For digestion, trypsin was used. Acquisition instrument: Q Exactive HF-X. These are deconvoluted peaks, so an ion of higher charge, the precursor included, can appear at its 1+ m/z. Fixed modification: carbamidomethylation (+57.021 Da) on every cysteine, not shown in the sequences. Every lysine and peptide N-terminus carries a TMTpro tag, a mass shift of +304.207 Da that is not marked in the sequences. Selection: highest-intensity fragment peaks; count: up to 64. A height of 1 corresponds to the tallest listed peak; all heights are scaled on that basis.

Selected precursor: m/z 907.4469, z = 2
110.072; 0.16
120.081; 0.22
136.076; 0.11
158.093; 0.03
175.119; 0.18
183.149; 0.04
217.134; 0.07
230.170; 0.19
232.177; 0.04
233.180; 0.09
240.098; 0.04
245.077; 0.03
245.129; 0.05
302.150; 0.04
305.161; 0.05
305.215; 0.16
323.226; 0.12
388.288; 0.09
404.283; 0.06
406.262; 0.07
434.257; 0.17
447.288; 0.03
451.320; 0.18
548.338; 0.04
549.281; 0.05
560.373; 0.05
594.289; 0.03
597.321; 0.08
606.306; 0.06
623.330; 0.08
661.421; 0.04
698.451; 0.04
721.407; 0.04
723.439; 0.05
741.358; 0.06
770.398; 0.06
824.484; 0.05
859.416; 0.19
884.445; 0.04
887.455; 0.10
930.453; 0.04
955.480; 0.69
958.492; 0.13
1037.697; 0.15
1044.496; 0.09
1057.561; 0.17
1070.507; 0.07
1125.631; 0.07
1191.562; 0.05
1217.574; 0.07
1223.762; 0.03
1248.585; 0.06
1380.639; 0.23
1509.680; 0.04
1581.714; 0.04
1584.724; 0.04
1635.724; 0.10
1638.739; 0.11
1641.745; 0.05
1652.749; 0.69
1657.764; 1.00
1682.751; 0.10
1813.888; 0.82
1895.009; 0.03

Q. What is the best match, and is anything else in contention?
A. EYFDANFGPFFR [0.99]

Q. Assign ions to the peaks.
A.
- 120.08: Imm-F
- 136.08: Imm-Y
- 158.09: y1-NH3
- 175.12: y1
- 302.15: int FGP
- 305.16: y2-NH3
- 305.22: tag ion
- 406.26: a1
- 434.26: b1
- 549.28: y4-NH3
- 597.32: b2
- 606.31: y5-NH3
- 623.33: y5
- 770.40: y6
- 859.42: b4
- 884.45: y7
- 930.45: b5
- 955.48: y8
- 1044.50: b6
- 1070.51: y9
- 1191.56: b7
- 1217.57: y10
- 1248.59: b8
- 1380.64: y11
- 1813.89: precursor

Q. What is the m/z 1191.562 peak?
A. That peak, m/z 1191.562, is b7: the first 7 residues (EYFDANF), charge 1+.

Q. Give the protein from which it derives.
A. NPC intracellular cholesterol transporter 1 (NPC1, A0A9F3QUN3), residues 290 to 301.